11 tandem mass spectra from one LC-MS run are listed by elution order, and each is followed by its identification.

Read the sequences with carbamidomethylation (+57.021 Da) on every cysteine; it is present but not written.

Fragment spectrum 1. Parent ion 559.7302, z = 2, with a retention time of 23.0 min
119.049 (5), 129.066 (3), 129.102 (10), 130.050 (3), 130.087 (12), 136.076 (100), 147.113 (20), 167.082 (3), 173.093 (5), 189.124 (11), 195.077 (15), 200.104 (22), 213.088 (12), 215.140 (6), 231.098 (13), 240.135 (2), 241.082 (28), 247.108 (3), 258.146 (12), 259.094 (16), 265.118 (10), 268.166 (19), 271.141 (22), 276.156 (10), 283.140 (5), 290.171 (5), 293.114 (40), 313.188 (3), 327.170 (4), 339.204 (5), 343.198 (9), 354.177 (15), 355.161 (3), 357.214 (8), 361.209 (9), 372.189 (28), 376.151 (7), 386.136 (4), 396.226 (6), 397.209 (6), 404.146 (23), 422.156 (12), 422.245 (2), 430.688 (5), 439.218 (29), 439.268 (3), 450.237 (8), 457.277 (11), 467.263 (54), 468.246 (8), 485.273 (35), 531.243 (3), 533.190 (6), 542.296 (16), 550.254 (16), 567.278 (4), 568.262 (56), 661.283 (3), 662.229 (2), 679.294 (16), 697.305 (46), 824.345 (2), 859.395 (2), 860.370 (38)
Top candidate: EEYEEYQ[Deamidated]K, 99%
Monoisotopic mass: 1117.4452 Da; Order not fixed by the main ion series: none
Peaks accounted for:
mz,ion
147.113,y1
276.156,y2
439.218,y3
568.262,y4
697.305,y5
860.370,y6
430.688,y6^2
259.094,b2
422.156,b3
129.102,y1-18
130.087,y1-17
258.146,y2-18
550.254,y4-18
679.294,y5-18
241.082,b2-18
404.146,b3-18
533.190,b4-18
662.229,b5-18
231.098,a2
265.118,int EY-28
293.114,int EY
136.076,imm. Y

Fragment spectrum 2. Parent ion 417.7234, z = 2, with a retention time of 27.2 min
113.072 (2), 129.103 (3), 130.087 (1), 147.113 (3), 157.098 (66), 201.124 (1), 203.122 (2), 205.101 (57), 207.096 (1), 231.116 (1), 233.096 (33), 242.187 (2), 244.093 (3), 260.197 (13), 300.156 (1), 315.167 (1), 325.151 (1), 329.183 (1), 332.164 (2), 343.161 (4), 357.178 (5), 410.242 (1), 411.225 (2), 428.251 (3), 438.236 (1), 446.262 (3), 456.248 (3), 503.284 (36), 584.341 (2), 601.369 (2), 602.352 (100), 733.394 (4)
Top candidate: TMVGGQ[Deamidated]LK, 99%
Monoisotopic mass: 833.4317 Da; Protein match: Complexin-3 (CPLX3, Q8WVH0); Order not fixed by the main ion series: G5-Q6
Peaks accounted for:
mz,ion
147.113,y1
260.197,y2
446.262,y4
503.284,y5
602.352,y6
733.394,y7
233.096,b2
332.164,b3
129.103,y1-18
130.087,y1-17
242.187,y2-18
428.251,y4-18
205.101,a2
157.098,int VG
203.122,int MV-28
231.116,int MV
244.093,int GGQ[Deamidated]
300.156,int GQ[Deamidated]L
343.161,int VGGQ[Deamidated]
357.178,int GGQ[Deamidated]L

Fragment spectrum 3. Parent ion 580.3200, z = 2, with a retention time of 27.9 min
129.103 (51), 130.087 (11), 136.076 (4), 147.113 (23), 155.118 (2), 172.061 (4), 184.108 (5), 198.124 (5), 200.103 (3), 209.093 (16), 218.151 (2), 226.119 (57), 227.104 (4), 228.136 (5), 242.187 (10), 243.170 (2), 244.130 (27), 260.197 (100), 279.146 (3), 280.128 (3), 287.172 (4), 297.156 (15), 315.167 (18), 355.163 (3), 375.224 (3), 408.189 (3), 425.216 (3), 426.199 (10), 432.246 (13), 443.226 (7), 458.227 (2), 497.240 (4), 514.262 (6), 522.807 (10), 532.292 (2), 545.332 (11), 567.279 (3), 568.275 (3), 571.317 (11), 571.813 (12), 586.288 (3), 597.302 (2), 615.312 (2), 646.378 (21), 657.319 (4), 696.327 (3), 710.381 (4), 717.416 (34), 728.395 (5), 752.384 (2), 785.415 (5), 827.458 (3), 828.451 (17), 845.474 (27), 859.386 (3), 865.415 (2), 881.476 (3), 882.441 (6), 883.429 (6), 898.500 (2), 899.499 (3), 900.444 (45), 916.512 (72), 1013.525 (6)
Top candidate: DKAQATLGDLK, 99%
Monoisotopic mass: 1158.6245 Da; Protein match: Complexin-3 (CPLX3, Q8WVH0); Order not fixed by the main ion series: none
Peaks accounted for:
mz,ion
147.113,y1
260.197,y2
375.224,y3
432.246,y4
545.332,y5
646.378,y6
717.416,y7
845.474,y8
916.512,y9
522.807,y10^2
244.130,b2
315.167,b3
443.226,b4
514.262,b5
615.312,b6
728.395,b7
785.415,b8
900.444,b9
1013.525,b10
129.103,y1-18
130.087,y1-17
242.187,y2-18
243.170,y2-17
827.458,y8-18
828.451,y8-17
898.500,y9-18
226.119,b2-18
227.104,b2-17
297.156,b3-18
425.216,b4-18
426.199,b4-17
497.240,b5-17
597.302,b6-18
710.381,b7-18
882.441,b9-18
287.172,a3
571.317,precursor-18^2
571.813,precursor-17^2
200.103,int AQ
899.499,y9-18 M+1

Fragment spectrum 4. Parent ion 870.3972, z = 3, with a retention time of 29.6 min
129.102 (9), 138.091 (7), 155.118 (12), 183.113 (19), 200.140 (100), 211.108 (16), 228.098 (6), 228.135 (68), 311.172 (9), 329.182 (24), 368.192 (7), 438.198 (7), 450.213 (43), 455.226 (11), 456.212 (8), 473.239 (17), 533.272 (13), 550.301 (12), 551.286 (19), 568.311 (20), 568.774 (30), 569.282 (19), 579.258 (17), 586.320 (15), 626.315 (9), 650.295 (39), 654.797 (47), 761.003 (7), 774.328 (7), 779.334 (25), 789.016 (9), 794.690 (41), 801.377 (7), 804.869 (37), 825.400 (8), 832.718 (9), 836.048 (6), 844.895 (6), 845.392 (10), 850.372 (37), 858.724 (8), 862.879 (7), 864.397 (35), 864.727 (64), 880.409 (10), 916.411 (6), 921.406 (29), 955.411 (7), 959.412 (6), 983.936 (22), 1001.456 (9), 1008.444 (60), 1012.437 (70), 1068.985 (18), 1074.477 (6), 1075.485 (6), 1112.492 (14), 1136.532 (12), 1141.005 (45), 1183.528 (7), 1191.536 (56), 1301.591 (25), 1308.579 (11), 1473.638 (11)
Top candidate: NLTGSLGGGEDKGDGDKSAAEAQ[Deamidated]GMSR, 99%
Monoisotopic mass: 2608.1671 Da; Protein match: Complexin-3 (CPLX3, Q8WVH0); Order not fixed by the main ion series: N1-L2, G9-D11, K12-D14, G15-D16, G24-R27
Peaks accounted for:
mz,ion
450.213,y4
579.258,y5
650.295,y6
779.334,y7
850.372,y8
921.406,y9
1008.444,y10
1136.532,y11
568.774,y11^2
1308.579,y13
654.797,y13^2
804.869,y16^2
955.411,y19^2
983.936,y20^2
1012.437,y21^2
1068.985,y22^2
1112.492,y23^2
1141.005,y24^2
761.003,y24^3
1191.536,y25^2
794.690,y25^3
228.135,b2
329.182,b3
473.239,b5
586.320,b6
1001.456,b11
1301.591,b14
1473.638,b16
801.377,b17^2
844.895,b18^2
880.409,b19^2
211.108,b2-17
311.172,b3-18
368.192,b4-18
455.226,b5-18
456.212,b5-17
568.311,b6-18
626.315,b7-17
200.140,a2
864.397,precursor-18^3
864.727,precursor-17^3
845.392,b18^2 M+1

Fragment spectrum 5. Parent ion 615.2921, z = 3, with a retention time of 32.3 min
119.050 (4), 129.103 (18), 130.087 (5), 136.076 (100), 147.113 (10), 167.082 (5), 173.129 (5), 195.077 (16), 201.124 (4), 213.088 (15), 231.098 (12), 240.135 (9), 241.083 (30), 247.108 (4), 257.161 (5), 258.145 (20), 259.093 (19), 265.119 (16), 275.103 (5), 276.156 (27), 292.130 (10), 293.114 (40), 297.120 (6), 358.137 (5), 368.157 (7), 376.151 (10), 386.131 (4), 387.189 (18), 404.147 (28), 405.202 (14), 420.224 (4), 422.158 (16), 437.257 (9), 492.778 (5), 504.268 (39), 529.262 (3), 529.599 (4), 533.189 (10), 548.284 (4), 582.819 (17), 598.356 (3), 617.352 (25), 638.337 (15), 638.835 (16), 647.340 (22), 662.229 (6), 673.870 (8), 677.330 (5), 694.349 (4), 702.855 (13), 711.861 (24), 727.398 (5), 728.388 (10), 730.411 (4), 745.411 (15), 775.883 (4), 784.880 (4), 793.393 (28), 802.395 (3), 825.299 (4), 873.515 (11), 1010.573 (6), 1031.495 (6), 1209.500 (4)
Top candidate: EEYEEYQKQLVEEK, 99%
Monoisotopic mass: 1842.8523 Da; Protein match: Complexin-3 (CPLX3, Q8WVH0); Order not fixed by the main ion series: Y6-Q7
Peaks accounted for:
mz,ion
147.113,y1
276.156,y2
405.202,y3
504.268,y4
617.352,y5
745.411,y6
873.515,y7
437.257,y7^2
582.819,y9^2
647.340,y10^2
711.861,y11^2
793.393,y12^2
529.262,y12^3
259.093,b2
422.158,b3
129.103,y1-18
130.087,y1-17
258.145,y2-18
387.189,y3-18
727.398,y6-18
728.388,y6-17
492.778,y8-17^2
638.337,y10-18^2
702.855,y11-18^2
784.880,y12-17^2
241.083,b2-18
404.147,b3-18
533.189,b4-18
662.229,b5-18
825.299,b6-18
1209.500,b9-18
231.098,a2
257.161,int QK
265.119,int EY-28
275.103,int EY-18
292.130,int YQ
293.114,int EY
420.224,int YQK
548.284,int YQKQ
136.076,imm. Y
529.599,y12^3 M+1
638.835,y10-18^2 M+1

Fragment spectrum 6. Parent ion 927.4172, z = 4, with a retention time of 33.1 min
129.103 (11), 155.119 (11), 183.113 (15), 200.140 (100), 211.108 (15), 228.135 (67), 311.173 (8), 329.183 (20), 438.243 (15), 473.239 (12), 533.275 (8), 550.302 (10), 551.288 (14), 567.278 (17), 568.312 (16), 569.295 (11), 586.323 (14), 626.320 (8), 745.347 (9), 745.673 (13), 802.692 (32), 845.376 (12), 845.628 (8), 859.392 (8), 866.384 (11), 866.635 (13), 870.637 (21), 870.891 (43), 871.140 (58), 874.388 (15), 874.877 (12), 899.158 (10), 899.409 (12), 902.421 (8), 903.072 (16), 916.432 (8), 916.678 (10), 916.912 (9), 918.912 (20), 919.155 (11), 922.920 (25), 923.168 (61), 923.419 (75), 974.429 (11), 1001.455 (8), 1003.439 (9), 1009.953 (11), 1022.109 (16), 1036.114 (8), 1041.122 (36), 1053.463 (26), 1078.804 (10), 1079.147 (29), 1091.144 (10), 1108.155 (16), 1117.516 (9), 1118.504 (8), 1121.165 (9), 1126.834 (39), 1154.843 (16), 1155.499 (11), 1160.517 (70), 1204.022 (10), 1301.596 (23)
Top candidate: NLTGSLGGGEDKGDGDKSAAEAQGMSREEYEEYQK, 90%
Monoisotopic mass: 3705.6337 Da; Protein match: Complexin-3 (CPLX3, Q8WVH0); Order not fixed by the main ion series: N1-L2, G4-S5, G8-D11, K12-D14, G15-D16, A20-E21, A22-E29, Y30-E31, Y33-K35
Peaks accounted for:
mz,ion
438.243,y3
567.278,y4
859.392,y6
874.388,y14^2
974.429,y16^2
1009.953,y17^2
1053.463,y18^2
1117.516,y19^2
745.347,y19^3
802.692,y21^3
1022.109,y28^3
1041.122,y29^3
1078.804,y30^3
1126.834,y32^3
845.376,y32^4
1160.517,y33^3
870.637,y33^4
228.135,b2
329.183,b3
473.239,b5
586.323,b6
1001.455,b11
1301.596,b14
129.103,y1-18
211.108,b2-17
311.173,b3-18
568.312,b6-18
569.295,b6-17
626.320,b7-17
200.140,a2
922.920,precursor-18^4
923.168,precursor-17^4
845.628,y32^4 M+1
870.891,y33^4 M+1
871.140,y33^4 M+2
923.419,precursor-17^4 M+1
1079.147,y30^3 M+1

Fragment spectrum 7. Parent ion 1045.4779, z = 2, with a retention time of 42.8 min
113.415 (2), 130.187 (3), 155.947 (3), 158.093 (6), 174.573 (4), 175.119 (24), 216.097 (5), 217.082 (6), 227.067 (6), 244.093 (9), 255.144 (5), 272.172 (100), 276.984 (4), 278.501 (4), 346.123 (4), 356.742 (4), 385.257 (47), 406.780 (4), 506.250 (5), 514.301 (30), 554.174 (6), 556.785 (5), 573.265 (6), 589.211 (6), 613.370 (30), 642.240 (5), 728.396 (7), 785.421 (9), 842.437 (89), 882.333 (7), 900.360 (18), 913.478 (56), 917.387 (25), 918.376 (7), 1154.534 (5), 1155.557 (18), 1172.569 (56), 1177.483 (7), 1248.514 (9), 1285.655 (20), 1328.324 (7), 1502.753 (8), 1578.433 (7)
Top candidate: NETDESQIQMAGGDVELPR picked at isotope +1, 85%
Monoisotopic mass: 2087.9430 Da; Protein match: Complexin-3 (CPLX3, Q8WVH0); Order not fixed by the main ion series: N1-E2, T3-E5, S6-Q7, Q9-M10
Peaks accounted for:
mz,ion
175.119,y1
272.172,y2
385.257,y3
514.301,y4
613.370,y5
728.396,y6
785.421,y7
842.437,y8
913.478,y9
1172.569,y11
1285.655,y12
244.093,b2
589.211,b5
917.387,b8
158.093,y1-17
255.144,y2-17
1155.557,y11-17
227.067,b2-17
900.360,b8-17
216.097,a2
217.082,int TD
346.123,int ETD

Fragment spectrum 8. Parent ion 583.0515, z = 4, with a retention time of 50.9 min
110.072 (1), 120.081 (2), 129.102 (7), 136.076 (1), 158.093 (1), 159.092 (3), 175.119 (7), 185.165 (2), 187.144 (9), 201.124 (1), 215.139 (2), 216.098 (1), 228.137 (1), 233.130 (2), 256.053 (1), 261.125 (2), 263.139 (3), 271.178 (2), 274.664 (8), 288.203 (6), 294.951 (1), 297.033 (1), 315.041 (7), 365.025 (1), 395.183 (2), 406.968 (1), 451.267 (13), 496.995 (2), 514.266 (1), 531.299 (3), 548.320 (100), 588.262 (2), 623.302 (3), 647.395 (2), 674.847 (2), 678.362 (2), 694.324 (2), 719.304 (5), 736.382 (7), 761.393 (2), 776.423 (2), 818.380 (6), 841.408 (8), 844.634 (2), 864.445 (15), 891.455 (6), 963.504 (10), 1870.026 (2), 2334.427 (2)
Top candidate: WAHLDIAGVMTNKDEVPYLR picked at isotope +1, 90%
Monoisotopic mass: 2327.1732 Da; Protein match: Cytosol aminopeptidase (LAP3, P28838); Order not fixed by the main ion series: W1-H3, L4-D5, M10-K13
Peaks accounted for:
mz,ion
175.119,y1
288.203,y2
451.267,y3
548.320,y4
274.664,y4^2
647.395,y5
776.423,y6
891.455,y7
761.393,y13^2
395.183,b3
623.302,b5
736.382,b6
864.445,b8
963.504,b9
841.408,b15^2
158.093,y1-17
271.178,y2-17
531.299,y4-17
216.098,int TN
228.137,int AGV
233.130,int PY-28
261.125,int PY
110.072,imm. H
136.076,imm. Y
159.092,imm. W

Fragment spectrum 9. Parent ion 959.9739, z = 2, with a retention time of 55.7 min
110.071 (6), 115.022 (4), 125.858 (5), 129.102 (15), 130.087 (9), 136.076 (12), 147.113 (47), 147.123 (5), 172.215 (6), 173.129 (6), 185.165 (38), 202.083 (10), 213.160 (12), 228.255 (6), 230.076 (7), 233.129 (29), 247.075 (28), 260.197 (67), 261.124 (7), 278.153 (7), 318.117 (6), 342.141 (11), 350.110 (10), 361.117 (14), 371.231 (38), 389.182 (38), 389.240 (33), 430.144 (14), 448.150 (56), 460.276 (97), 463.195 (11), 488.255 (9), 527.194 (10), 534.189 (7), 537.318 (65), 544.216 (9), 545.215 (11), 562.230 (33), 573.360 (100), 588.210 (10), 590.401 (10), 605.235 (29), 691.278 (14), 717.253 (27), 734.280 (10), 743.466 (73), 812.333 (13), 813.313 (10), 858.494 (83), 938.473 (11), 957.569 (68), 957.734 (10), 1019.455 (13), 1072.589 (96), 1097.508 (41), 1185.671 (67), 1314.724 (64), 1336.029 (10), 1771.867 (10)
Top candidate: MDNSR[Deamidated]ELDVDGIIAEIK, 99%
Monoisotopic mass: 1917.9354 Da; Protein match: Keratin, type II cuticular Hb2 (KRT82, Q9NSB4); Order not fixed by the main ion series: M1-D2, G11-I12
Peaks accounted for:
mz,ion
147.113,y1
260.197,y2
389.240,y3
460.276,y4
573.360,y5
743.466,y7
858.494,y8
957.569,y9
1072.589,y10
1185.671,y11
1314.724,y12
247.075,b2
361.117,b3
448.150,b4
605.235,b5
734.280,b6
129.102,y1-18
130.087,y1-17
371.231,y3-18
430.144,b4-18
588.210,b5-17
717.253,b6-17
202.083,int NS
230.076,int DN

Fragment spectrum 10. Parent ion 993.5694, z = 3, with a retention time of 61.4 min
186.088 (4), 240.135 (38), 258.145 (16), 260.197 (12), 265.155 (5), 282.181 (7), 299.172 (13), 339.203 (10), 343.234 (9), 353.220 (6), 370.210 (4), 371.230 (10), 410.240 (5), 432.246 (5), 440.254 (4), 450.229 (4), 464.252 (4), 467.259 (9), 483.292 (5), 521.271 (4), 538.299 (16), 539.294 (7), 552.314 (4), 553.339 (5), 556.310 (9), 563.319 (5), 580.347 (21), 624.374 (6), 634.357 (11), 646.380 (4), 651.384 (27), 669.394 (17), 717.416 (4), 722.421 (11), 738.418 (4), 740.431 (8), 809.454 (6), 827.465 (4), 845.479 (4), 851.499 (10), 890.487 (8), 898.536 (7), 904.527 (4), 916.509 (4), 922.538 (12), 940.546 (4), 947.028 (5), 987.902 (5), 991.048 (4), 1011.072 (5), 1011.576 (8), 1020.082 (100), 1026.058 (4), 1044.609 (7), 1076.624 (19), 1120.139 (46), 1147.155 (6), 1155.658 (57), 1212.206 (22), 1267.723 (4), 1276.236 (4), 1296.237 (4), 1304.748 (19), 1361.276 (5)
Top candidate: ASVLGQLASLPGLNLGSLKDKAQATLGDLK, 99%
Monoisotopic mass: 2977.6812 Da; Protein match: Complexin-3 (CPLX3, Q8WVH0); Order not fixed by the main ion series: A1-V3, P11-D20, T25-L26, G27-D28, L29-K30
Peaks accounted for:
mz,ion
260.197,y2
432.246,y4
646.380,y6
717.416,y7
845.479,y8
916.509,y9
1044.609,y10
1020.082,y20^2
1076.624,y21^2
1120.139,y22^2
1155.658,y23^2
1212.206,y24^2
1276.236,y25^2
1304.748,y26^2
1361.276,y27^2
258.145,b3
371.230,b4
556.310,b6
669.394,b7
740.431,b8
827.465,b9
940.546,b10
1011.072,y20-18^2
1011.576,y20-17^2
1147.155,y23-17^2
1267.723,y25-17^2
1296.237,y26-17^2
240.135,b3-18
353.220,b4-18
410.240,b5-18
538.299,b6-18
651.384,b7-18
722.421,b8-18
809.454,b9-18
922.538,b10-18
343.234,a4
987.902,precursor-17^3
186.088,int GQ
299.172,int LGQ
370.210,int GQLA
552.314,int PGLNLG

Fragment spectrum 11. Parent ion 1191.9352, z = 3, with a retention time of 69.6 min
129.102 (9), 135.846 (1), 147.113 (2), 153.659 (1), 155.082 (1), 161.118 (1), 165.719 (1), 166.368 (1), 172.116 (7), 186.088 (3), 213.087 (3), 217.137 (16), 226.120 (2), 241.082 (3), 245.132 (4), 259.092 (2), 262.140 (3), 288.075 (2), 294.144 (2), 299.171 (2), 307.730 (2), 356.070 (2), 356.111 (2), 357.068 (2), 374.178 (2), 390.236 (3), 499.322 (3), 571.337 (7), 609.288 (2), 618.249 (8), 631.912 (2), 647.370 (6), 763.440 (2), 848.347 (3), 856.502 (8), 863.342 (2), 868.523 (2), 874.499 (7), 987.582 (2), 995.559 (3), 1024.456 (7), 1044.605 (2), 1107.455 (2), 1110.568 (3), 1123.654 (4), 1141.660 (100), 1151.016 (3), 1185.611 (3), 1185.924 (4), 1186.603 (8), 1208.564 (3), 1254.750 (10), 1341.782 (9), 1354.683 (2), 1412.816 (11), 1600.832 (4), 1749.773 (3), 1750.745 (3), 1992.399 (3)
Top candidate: MIEEDTEEEEEKASVLGQLASLPGLNLGSLKDK picked at isotope +1, 90%
Monoisotopic mass: 3571.7815 Da; Protein match: Complexin-3 (CPLX3, Q8WVH0); Order not fixed by the main ion series: M1-I2, E4-D5, T6-E7, E8-Q18, N26-L27, G28-L30
Peaks accounted for:
mz,ion
147.113,y1
262.140,y2
390.236,y3
647.370,y6
874.499,y8
987.582,y9
1044.605,y10
1141.660,y11
571.337,y11^2
1254.750,y12
1341.782,y13
1412.816,y14
763.440,y15^2
245.132,b2
374.178,b3
618.249,b5
848.347,b7
1024.456,b18^2
129.102,y1-18
856.502,y8-18
1123.654,y11-18
1151.016,b21-18^2
217.137,a2
1185.611,precursor-18^3
1185.924,precursor-17^3
155.082,int PG
186.088,int GQ
241.082,int EE-18
259.092,int EE
299.171,int LGQ

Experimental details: Material from Homo sapiens was analysed. Digestion of the proteins employed trypsin. Fragmented using HCD.